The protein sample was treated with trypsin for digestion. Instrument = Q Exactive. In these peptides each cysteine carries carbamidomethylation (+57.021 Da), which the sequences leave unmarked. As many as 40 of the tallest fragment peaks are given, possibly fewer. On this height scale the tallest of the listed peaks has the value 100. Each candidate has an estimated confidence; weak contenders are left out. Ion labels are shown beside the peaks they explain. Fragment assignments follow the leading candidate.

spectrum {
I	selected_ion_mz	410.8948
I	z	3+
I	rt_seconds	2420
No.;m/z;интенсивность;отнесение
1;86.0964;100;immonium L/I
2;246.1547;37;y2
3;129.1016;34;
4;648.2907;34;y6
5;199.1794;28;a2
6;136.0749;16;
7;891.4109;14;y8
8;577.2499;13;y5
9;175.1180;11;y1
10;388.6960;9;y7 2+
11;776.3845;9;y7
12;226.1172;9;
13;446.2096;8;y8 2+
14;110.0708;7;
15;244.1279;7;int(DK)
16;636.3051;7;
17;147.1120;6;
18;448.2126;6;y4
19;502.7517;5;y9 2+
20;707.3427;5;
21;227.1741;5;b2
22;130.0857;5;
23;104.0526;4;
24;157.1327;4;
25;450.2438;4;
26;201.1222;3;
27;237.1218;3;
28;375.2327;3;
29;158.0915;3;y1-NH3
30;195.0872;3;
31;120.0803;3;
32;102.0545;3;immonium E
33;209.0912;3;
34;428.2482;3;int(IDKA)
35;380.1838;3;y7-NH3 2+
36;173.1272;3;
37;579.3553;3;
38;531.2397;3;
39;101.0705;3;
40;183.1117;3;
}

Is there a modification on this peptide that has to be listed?
No reportable modification.

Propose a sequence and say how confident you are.
1) IIIDKAESDAR - 0.99